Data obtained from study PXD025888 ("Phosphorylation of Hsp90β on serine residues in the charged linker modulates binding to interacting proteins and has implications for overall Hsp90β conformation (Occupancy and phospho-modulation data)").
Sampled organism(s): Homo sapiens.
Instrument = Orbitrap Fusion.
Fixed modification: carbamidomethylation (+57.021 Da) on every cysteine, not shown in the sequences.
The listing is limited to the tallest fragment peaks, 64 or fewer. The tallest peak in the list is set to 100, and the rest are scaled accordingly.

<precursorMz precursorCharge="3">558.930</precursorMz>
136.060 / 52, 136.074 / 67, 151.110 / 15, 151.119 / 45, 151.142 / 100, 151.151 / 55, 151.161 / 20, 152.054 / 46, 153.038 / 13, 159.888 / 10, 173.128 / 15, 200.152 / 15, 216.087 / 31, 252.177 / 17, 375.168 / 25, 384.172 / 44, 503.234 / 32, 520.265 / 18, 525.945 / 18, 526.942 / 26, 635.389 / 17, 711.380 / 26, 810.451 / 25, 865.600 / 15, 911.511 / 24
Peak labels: none
Top hit: not identified
Observed mass: 1673.768 Da